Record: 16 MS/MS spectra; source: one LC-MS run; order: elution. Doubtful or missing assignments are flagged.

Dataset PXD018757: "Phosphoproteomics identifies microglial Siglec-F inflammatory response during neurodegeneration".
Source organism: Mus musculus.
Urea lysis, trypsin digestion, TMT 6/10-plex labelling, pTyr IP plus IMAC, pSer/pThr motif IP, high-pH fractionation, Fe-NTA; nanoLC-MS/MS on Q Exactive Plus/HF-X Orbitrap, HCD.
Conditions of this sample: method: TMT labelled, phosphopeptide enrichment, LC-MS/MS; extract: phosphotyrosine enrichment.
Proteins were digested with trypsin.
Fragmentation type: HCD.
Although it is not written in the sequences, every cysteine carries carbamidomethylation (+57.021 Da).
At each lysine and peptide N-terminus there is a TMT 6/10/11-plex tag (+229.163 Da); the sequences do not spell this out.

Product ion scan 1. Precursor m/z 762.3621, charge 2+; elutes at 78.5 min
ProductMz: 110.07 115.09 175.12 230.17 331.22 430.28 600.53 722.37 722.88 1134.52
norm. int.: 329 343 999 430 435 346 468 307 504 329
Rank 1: TVCSTY(ph)LQSR 75%; or TVCSTYLQS(ph)R 5%; or TVCS(ph)TYLQSR 5%
The fragments leave the site open.
Marked peaks for the leading candidate:
175.12 y1
331.22 b1
430.28 b2
1134.52 b7
230.17 intact tag

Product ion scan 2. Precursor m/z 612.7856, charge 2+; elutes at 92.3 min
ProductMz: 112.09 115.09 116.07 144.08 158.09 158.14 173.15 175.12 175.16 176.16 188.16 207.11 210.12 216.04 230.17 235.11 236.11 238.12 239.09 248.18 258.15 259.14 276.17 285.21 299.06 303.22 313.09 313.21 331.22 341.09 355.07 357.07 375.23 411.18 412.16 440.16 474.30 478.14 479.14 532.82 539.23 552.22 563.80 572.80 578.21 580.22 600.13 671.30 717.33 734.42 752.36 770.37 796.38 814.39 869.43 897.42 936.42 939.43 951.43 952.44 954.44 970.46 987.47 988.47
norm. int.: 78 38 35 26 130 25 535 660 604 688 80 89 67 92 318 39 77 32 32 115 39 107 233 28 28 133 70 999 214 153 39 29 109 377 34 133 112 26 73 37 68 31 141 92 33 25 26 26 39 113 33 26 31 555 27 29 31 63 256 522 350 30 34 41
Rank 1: T(ph)PY(ph)VVTR 99%
Marked peaks:
175.12 y1
276.17 y2
375.23 y3
474.30 y4
717.33 y5
814.39 y6
411.18 b1
158.09 y1-NH3
258.15 y2-H2O
259.14 y2-NH3
796.38 y6-H2O
752.36 b4-H3PO4
563.80 precursor-H3PO4++
440.16 internal-PY(ph)V
539.23 internal-PY(ph)VV
112.09 immonium R-NH3
216.04 immonium Y(ph)
230.17 intact tag

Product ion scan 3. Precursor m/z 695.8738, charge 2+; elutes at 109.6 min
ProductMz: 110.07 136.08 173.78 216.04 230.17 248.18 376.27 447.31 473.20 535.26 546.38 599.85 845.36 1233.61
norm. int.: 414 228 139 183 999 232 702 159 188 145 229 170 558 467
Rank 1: Y(ph)GSLDVAK 98%
Marked peaks:
376.27 y1
447.31 y2
546.38 y3
473.20 b1
845.36 b5
136.08 immonium Y
216.04 immonium Y(ph)
230.17 intact tag

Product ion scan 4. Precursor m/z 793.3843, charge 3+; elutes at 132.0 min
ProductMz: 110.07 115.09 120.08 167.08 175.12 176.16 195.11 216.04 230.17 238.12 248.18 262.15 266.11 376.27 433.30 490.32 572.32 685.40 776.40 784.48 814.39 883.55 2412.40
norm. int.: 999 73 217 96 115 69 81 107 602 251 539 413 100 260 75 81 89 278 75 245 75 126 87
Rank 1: DLNIVVHVQHY(ph)ENMDSR 90%
Marked peaks:
175.12 y1
262.15 y2
572.32 b3
685.40 b4
784.48 b5
883.55 b6
110.07 immonium H
216.04 immonium Y(ph)
230.17 intact tag

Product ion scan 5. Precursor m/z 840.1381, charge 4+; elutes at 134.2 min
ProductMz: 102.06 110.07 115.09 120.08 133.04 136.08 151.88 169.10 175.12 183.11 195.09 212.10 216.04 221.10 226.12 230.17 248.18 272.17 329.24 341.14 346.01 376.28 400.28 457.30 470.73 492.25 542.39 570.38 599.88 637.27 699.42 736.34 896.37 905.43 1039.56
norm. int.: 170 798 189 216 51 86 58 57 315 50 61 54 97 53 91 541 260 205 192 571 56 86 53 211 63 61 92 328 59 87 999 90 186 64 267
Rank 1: VAGLEPQDLVEAHGTFY(ph)TSHCVNTSCR 65%; or VAGLEPQDLVEAHGTFYTS(ph)HCVNTSCR 10%; or VAGLEPQDLVEAHGTFYT(ph)SHCVNTSCR 10%; or VAGLEPQDLVEAHGT(ph)FYTSHCVNTSCR 5%
The fragments leave the site open.
Marked peaks for the leading candidate:
175.12 y1
637.27 y5
736.34 y6
896.37 y7
329.24 b1
400.28 b2
457.30 b3
570.38 b4
699.42 b5
1039.56 b8
542.39 a4
195.09 internal-HG
226.12 internal-PQ
341.14 internal-PQD
102.06 immonium E
110.07 immonium H
120.08 immonium F
133.04 immonium C(cam)
136.08 immonium Y
216.04 immonium Y(ph)
230.17 intact tag

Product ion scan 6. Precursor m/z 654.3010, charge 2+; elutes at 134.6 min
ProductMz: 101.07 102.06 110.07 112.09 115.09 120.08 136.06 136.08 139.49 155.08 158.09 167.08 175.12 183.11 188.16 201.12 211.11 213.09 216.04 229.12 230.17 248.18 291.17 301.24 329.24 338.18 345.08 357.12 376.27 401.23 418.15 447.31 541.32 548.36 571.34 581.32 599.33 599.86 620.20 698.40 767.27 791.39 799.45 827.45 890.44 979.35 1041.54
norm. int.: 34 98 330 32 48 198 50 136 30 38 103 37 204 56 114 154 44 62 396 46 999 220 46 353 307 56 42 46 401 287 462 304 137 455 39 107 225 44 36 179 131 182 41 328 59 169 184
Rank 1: VPDFSDY(ph)R 99%
Marked peaks:
175.12 y1
418.15 y2
620.20 y4
767.27 y5
979.35 y7
329.24 b1
541.32 b3
890.44 b6
158.09 y1-NH3
301.24 a1
112.09 immonium R-NH3
120.08 immonium F
136.08 immonium Y
216.04 immonium Y(ph)
230.17 intact tag

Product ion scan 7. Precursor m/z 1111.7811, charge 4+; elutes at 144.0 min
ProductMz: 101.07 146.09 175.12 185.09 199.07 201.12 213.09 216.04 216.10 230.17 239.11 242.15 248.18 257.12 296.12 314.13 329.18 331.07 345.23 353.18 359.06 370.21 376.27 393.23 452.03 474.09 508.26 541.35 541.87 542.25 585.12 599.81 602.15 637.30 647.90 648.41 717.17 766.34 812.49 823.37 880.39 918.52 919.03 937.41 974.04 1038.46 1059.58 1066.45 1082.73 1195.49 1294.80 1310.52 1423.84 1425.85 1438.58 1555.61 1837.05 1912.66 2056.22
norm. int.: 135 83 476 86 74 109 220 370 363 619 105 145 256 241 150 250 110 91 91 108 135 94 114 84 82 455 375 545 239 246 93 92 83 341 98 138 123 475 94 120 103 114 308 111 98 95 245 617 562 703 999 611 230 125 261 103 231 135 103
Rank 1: YDEEGGGEEDQDY(ph)DLSQLQQPDTVEPDAIKPVGIR 80%; or YDEEGGGEEDQDYDLS(ph)QLQQPDTVEPDAIKPVGIR 15%
The fragments leave the site open.
Marked peaks for the leading candidate:
175.12 y1
345.23 y3
541.35 y5
1082.73 y8
541.87 y8++
1294.80 y10
647.90 y10++
1423.84 y11
812.49 y13++
918.52 y15++
393.23 b1
508.26 b2
637.30 b3
766.34 b4
823.37 b5
880.39 b6
937.41 b7
1066.45 b8
1195.49 b9
1310.52 b10
1438.58 b11
974.04 y16-NH3++
1038.46 a8
185.09 internal-PD-CO
201.12 internal-LS
213.09 internal-PD
216.10 internal-SQ
242.15 internal-QL
257.12 internal-QQ
296.12 internal-PDT-H2O
314.13 internal-PDT
329.18 internal-LSQ
331.07 internal-DY(ph)-CO
359.06 internal-DY(ph)
370.21 internal-QLQ
474.09 internal-DY(ph)D
542.25 internal-PDTVE
602.15 internal-DQDY(ph)
101.07 immonium Q
216.04 immonium Y(ph)
230.17 intact tag
648.41 y10++ 13C

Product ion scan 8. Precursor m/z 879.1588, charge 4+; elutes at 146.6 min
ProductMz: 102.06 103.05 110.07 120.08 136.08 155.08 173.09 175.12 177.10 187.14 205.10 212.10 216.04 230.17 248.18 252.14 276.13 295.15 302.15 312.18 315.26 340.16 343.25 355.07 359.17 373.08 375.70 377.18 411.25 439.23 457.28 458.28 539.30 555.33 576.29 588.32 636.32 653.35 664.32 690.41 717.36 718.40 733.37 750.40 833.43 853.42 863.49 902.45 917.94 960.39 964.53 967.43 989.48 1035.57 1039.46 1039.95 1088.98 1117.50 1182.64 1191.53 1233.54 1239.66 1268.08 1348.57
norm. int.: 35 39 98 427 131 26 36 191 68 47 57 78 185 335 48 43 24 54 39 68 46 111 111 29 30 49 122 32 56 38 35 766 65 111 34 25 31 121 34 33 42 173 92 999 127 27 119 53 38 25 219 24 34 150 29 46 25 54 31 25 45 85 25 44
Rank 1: LDPYDS(ph)SEDDKEY(ph)VGFATLPNQVHR 70%; or LDPYDSS(ph)EDDKEY(ph)VGFATLPNQVHR 25%
The fragments leave the site open.
Marked peaks for the leading candidate:
175.12 y1
312.18 y2
411.25 y3
539.30 y4
653.35 y5
750.40 y6
375.70 y6++
863.49 y7
964.53 y8
1035.57 y9
1182.64 y10
1239.66 y11
343.25 b1
458.28 b2
555.33 b3
718.40 b4
833.43 b5
295.15 y2-NH3
636.32 y5-NH3
733.37 y6-NH3
902.45 b6-H3PO4
989.48 b7-H3PO4
1233.54 b9-H3PO4
1348.57 b10-H3PO4
853.42 b11-H3PO4++
917.94 b12-H3PO4++
1039.46 b13-H3PO4++
1088.98 b14-H3PO4++
1117.50 b15-H3PO4++
315.26 a1
155.08 internal-AT-H2O
173.09 internal-AT
177.10 internal-GF-CO
205.10 internal-GF
212.10 internal-PN
276.13 internal-GFA
340.16 internal-PNQ
355.07 internal-EY(ph)-H2O
373.08 internal-EY(ph)
377.18 internal-GFAT
439.23 internal-PNQV
576.29 internal-PNQVH
588.32 internal-DDK
717.36 internal-EDDK
102.06 immonium E
110.07 immonium H
120.08 immonium F
136.08 immonium Y
216.04 immonium Y(ph)
230.17 intact tag
1039.95 b13-H3PO4++ 13C

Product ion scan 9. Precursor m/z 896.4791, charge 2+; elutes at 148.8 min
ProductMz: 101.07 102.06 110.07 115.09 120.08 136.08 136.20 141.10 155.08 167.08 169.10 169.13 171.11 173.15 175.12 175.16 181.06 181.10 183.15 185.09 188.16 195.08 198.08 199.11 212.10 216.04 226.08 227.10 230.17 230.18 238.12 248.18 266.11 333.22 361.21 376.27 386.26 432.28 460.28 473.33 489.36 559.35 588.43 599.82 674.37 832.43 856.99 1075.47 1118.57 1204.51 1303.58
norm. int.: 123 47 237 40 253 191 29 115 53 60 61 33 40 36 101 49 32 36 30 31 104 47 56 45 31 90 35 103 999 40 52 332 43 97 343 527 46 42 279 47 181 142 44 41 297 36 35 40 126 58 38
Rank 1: MVVDSAY(ph)EVIK 99%
Marked peaks:
376.27 y1
489.36 y2
588.43 y3
1118.57 y7
361.21 b1
460.28 b2
559.35 b3
674.37 b4
1075.47 b7
1204.51 b8
1303.58 b9
333.22 a1
432.28 a2
102.06 immonium E
136.08 immonium Y
216.04 immonium Y(ph)
230.17 intact tag

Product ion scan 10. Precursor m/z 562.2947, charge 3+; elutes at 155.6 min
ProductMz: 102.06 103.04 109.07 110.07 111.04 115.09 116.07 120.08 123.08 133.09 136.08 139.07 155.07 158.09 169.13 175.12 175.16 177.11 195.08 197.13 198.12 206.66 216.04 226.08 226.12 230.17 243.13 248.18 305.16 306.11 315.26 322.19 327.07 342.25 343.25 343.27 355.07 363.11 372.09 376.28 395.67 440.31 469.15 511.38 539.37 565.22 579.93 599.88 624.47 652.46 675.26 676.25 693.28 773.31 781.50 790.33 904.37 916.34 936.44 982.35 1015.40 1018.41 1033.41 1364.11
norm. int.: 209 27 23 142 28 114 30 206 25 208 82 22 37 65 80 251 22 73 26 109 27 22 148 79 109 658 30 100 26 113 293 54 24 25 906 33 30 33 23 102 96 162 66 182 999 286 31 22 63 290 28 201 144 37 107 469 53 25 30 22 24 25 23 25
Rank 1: IPVIENPQY(ph)FR 99%
Marked peaks:
175.12 y1
322.19 y2
565.22 y3
693.28 y4
790.33 y5
395.67 y5++
904.37 y6
1033.41 y7
343.25 b1
440.31 b2
539.37 b3
652.46 b4
781.50 b5
158.09 y1-NH3
305.16 y2-NH3
675.26 y4-H2O
676.25 y4-NH3
773.31 y5-NH3
1015.40 y7-H2O
315.26 a1
511.38 a3
624.47 a4
169.13 internal-PV-CO
197.13 internal-PV
198.12 internal-PQ-CO
226.12 internal-PQ
243.13 internal-IE
372.09 internal-QY(ph)
469.15 internal-PQY(ph)
102.06 immonium E
120.08 immonium F
136.08 immonium Y
216.04 immonium Y(ph)
230.17 intact tag

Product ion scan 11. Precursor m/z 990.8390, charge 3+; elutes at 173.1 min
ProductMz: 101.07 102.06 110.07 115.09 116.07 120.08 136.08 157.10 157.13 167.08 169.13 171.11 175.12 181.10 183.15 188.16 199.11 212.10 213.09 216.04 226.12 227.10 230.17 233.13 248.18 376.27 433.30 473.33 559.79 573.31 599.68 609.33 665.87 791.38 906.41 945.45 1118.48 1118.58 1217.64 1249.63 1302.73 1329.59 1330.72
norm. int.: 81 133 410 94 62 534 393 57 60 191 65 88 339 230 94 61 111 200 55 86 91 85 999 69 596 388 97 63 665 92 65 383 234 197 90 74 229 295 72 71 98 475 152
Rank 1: FRENVQDVLPTLPNPDDY(ph)FLLR 90%
Marked peaks:
175.12 y1
791.38 y5
906.41 y6
1118.48 y8
1329.59 y10
1118.58 b7
559.79 b7++
1217.64 b8
609.33 b8++
1330.72 b9
665.87 b9++
1302.73 a9
171.11 internal-PT-CO
181.10 internal-PT-H2O
199.11 internal-PT
212.10 internal-PN
213.09 internal-PD
101.07 immonium Q
102.06 immonium E
120.08 immonium F
136.08 immonium Y
216.04 immonium Y(ph)
230.17 intact tag

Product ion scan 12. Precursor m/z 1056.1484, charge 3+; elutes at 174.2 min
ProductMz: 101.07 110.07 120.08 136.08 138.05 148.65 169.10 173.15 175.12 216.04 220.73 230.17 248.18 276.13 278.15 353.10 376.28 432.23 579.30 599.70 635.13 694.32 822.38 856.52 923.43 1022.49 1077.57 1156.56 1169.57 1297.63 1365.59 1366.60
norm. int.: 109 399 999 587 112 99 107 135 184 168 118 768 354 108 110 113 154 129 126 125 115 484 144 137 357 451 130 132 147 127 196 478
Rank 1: SDFDQTVFQEVFEPPHY(ph)ELCTLR 85%; or SDFDQTVFQEVFEPPHYELCT(ph)LR 5%
The fragments leave the site open.
Marked peaks for the leading candidate:
175.12 y1
1365.59 y10
432.23 b2
579.30 b3
694.32 b4
822.38 b5
923.43 b6
1022.49 b7
1169.57 b8
1297.63 b9
276.13 internal-FQ
101.07 immonium Q
110.07 immonium H
120.08 immonium F
136.08 immonium Y
216.04 immonium Y(ph)
230.17 intact tag

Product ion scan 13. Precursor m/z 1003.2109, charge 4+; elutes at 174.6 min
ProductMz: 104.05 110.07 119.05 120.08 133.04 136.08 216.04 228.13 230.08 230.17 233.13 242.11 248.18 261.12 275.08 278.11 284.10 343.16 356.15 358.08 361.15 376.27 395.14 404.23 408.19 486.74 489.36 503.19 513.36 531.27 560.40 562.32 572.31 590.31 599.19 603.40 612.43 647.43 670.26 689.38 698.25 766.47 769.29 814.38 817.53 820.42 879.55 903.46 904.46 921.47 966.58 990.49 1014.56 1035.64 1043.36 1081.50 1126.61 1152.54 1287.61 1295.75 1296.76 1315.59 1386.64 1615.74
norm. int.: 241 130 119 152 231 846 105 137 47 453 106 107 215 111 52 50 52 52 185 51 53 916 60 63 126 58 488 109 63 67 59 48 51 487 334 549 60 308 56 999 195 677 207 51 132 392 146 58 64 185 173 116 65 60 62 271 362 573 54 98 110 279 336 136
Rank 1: SSWVMTCAYAPSGNY(ph)VACGGLDNICSIYNLK 60%; or SSWVMTCAYAPS(ph)GNYVACGGLDNICSIYNLK 35%
The fragments leave the site open.
Marked peaks for the leading candidate:
376.27 y1
489.36 y2
603.40 y3
766.47 y4
879.55 y5
966.58 y6
1126.61 y7
404.23 b2
590.31 b3
689.38 b4
820.42 b5
921.47 b6
1081.50 b7
1152.54 b8
1315.59 b9
1386.64 b10
572.31 b3-H2O
903.46 b6-H2O
562.32 a3
1287.61 a9
228.13 internal-NI
230.08 internal-DN
242.11 internal-PSG
275.08 internal-CGG
278.11 internal-YN
343.16 internal-LDN
356.15 internal-PSGN
358.08 internal-NY(ph)
361.15 internal-ICS
395.14 internal-CAY
503.19 internal-DNIC
599.19 internal-PSGNY(ph)
698.25 internal-PSGNY(ph)V
104.05 immonium M
133.04 immonium C(cam)
136.08 immonium Y
216.04 immonium Y(ph)
230.17 intact tag
904.46 b6-H2O 13C

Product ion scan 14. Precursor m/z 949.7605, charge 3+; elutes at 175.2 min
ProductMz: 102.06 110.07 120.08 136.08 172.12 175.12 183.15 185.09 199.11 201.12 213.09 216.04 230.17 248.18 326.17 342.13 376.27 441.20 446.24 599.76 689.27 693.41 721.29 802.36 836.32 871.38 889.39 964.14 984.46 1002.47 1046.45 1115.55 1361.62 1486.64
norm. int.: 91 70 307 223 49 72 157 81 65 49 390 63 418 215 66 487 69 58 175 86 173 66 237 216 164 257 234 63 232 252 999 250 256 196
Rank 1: TDY(ph)LSIIMDPDEVPLDEQCER 99%
Marked peaks:
175.12 y1
721.29 y5
836.32 y6
1046.45 y8
1486.64 y12
446.24 b2
689.27 b3
802.36 b4
889.39 b5
1002.47 b6
1115.55 b7
1361.62 b9
871.38 b5-H2O
984.46 b6-H2O
185.09 internal-DP-CO
201.12 internal-LS
213.09 internal-DP
326.17 internal-EVP
342.13 internal-PDE
441.20 internal-PDEV
102.06 immonium E
136.08 immonium Y
216.04 immonium Y(ph)
230.17 intact tag

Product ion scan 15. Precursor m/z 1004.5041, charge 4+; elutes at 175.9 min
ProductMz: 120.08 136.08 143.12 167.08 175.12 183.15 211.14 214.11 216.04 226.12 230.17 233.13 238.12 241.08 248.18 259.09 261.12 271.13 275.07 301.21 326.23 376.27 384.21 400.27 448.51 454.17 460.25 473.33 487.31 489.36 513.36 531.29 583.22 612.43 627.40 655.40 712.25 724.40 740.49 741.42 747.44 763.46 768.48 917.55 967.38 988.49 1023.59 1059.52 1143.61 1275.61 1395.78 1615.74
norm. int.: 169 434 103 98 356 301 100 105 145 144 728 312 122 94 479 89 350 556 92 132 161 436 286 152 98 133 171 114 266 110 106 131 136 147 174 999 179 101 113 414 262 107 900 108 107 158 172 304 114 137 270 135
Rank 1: AVSPAIPSAPLY(ph)EEITYSGISDGLSQASCPLAGLDR 45%; or AVSPAIPSAPLYEEITY(ph)SGISDGLSQASCPLAGLDR 35%
The fragments leave the site open.
Marked peaks for the leading candidate:
175.12 y1
460.25 y4
531.29 y5
741.42 y7
988.49 y9
1059.52 y10
301.21 b1
400.27 b2
487.31 b3
655.40 b5
768.48 b6
1023.59 b9
724.40 y7-NH3
1615.74 y30-NH3++
627.40 a5
740.49 a6
454.17 internal-PLY(ph)
583.22 internal-PLY(ph)E
136.08 immonium Y
216.04 immonium Y(ph)
230.17 intact tag

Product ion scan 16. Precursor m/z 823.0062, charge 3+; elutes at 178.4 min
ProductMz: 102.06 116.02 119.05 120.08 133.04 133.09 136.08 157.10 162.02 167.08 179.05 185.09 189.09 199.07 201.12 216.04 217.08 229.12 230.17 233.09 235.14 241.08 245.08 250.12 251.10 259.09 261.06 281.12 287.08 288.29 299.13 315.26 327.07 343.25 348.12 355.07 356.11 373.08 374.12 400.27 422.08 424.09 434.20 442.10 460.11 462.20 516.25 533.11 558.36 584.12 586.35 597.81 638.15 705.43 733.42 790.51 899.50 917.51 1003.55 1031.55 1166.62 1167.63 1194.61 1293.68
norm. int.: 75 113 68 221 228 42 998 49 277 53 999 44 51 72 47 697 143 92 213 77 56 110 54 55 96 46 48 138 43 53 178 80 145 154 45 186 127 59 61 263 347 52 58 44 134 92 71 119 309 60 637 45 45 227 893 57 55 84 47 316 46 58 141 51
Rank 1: IGWFPSNYVEEDYSEY(ph)C 99%
Marked peaks:
179.05 y1
422.08 y2
638.15 y4
343.25 b1
400.27 b2
586.35 b3
733.42 b4
917.51 b6
1031.55 b7
1194.61 b8
1293.68 b9
533.11 y3-H2O
899.50 b6-H2O
315.26 a1
558.36 a3
705.43 a4
1003.55 a7
1166.62 a8
157.10 internal-PS-CO
167.08 internal-PS-H2O
185.09 internal-PS
189.09 internal-SE-CO
199.07 internal-SE-H2O
201.12 internal-VE-CO
217.08 internal-SE
229.12 internal-VE
233.09 internal-YS-H2O
241.08 internal-EE-H2O
245.08 internal-ED
251.10 internal-YS
259.09 internal-EE
281.12 internal-PSN-H2O
299.13 internal-PSN
355.07 internal-EY(ph)-H2O
356.11 internal-EED-H2O
373.08 internal-EY(ph)
374.12 internal-EED
442.10 internal-SEY(ph)-H2O
460.11 internal-SEY(ph)
462.20 internal-PSNY
102.06 immonium E
120.08 immonium F
133.04 immonium C(cam)
136.08 immonium Y
216.04 immonium Y(ph)
230.17 intact tag
1167.63 a8 13C